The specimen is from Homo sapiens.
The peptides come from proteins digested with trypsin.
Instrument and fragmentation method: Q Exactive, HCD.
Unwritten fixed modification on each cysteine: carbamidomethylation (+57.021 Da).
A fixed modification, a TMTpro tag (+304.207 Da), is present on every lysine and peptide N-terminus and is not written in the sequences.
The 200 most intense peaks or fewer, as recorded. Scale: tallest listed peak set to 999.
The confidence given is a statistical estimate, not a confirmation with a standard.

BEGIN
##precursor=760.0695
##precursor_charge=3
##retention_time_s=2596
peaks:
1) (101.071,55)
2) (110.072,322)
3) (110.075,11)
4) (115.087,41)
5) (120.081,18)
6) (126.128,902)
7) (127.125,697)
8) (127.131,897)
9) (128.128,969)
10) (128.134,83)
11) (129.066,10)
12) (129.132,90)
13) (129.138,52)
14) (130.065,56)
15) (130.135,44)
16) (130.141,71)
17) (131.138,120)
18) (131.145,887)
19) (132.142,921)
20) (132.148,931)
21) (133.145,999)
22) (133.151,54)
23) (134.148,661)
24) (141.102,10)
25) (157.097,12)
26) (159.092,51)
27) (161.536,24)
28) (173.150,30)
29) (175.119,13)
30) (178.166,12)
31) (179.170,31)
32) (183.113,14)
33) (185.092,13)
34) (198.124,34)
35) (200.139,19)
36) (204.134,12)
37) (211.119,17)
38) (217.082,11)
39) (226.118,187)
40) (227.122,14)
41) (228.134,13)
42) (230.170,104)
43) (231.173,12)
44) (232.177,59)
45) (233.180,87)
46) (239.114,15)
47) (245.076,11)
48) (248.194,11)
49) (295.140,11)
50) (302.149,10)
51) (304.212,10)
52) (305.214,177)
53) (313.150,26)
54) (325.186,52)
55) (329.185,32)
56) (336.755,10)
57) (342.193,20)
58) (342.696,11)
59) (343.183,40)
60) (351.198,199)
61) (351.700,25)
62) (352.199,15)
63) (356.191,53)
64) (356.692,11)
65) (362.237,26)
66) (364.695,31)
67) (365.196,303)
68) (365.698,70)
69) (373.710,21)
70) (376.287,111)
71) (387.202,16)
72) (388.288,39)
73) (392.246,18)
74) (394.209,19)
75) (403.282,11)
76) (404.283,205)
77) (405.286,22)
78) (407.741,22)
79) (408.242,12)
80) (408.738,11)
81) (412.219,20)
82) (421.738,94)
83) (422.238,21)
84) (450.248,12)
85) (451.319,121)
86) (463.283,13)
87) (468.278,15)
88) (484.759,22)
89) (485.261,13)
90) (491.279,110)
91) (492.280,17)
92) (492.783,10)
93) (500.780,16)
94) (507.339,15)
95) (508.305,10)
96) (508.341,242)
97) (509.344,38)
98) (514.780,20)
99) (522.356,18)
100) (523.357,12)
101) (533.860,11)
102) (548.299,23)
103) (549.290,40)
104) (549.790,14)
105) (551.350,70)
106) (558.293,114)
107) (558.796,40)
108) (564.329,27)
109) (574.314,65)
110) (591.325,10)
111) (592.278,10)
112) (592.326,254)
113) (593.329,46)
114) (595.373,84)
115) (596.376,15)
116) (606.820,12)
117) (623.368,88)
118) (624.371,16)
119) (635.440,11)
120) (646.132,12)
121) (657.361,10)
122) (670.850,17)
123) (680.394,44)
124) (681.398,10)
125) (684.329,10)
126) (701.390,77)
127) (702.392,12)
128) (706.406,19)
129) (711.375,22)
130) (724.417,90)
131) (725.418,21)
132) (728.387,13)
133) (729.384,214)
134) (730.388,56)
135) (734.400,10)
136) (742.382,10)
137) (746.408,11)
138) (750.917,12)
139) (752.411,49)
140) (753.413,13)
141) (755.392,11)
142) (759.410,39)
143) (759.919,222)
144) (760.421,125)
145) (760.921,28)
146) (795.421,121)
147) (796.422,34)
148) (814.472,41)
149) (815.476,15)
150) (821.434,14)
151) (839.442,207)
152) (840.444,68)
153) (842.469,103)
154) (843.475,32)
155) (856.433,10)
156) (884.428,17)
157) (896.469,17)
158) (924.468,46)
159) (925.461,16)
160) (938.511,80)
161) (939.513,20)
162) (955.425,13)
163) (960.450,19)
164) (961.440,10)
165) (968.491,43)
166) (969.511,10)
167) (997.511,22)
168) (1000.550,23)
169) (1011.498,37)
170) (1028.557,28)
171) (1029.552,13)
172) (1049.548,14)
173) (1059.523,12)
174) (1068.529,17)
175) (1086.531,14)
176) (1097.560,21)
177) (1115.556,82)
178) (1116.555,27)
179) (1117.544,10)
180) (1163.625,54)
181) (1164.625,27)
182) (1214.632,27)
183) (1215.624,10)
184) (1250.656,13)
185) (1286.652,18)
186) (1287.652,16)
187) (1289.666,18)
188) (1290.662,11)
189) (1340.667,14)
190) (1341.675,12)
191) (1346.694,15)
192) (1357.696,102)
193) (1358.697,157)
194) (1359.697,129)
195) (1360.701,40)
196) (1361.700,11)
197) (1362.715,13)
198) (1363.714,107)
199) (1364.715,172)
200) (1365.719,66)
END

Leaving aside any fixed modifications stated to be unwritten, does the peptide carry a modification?
No modifications to list.

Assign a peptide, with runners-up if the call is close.
GETHLWSPQVSEDGK (very strong)

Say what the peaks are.
101.071  immonium Q
110.072  immonium H
126.128  reporter ion
127.125  reporter ion
127.131  reporter ion
128.128  reporter ion
128.134  reporter ion
129.132  reporter ion
129.138  reporter ion
130.135  reporter ion
130.141  reporter ion
131.138  reporter ion
131.145  reporter ion
132.142  reporter ion
132.148  reporter ion
133.145  reporter ion
133.151  reporter ion
134.148  reporter ion
157.097  internal SP-CO
159.092  immonium W
185.092  internal SP
198.124  internal PQ-CO
200.139  internal QV-CO
211.119  internal TH-CO
217.082  internal SE
226.118  internal PQ
227.122  internal PQ 13C
228.134  internal QV
239.114  internal TH
245.076  internal ED
295.140  internal SPQ-H2O
305.214  whole tag
313.150  internal SPQ
325.186  internal PQV
352.199  internal THL
356.191  b4-H2O^2
356.692  b4-H2O^2 13C
362.237  b1
365.196  b4^2
365.698  b4^2 13C
387.202  internal LWS
412.219  internal SPQV
421.738  b5^2
422.238  b5^2 13C
451.319  y1
463.283  a2
491.279  b2
492.280  b2 13C
508.341  y2
509.344  y2 13C
514.780  b6^2
549.290  b7-H2O^2
549.790  b7-H2O^2 13C
558.293  b7^2
558.796  b7^2 13C
564.329  a3
574.314  b3-H2O
592.326  b3
593.329  b3 13C
606.820  b8^2
623.368  y3
624.371  y3 13C
670.850  b9^2
701.390  a4
702.392  a4 13C
711.375  b4-H2O
729.384  b4
730.388  b4 13C
734.400  y4-H2O
752.411  y4
753.413  y4 13C
755.392  b11-NH3^2
814.472  a5
815.476  a5 13C
821.434  y5-H2O
839.442  y5
840.444  y5 13C
842.469  b5
843.475  b5 13C
938.511  y6
939.513  y6 13C
1000.550  a6
1028.557  b6
1029.552  b6 13C
1049.548  y7-NH3
1097.560  b7-H2O
1163.625  y8
1164.625  y8 13C
1250.656  y9
Another precursor seems to contribute: VFEDESGK/2 at m/z 759.92, with b2 551.350, y3 595.373, b3 680.394, y4 724.417, b4 795.421, b5 924.468, y6 968.491, b6 1011.498, y7 1115.556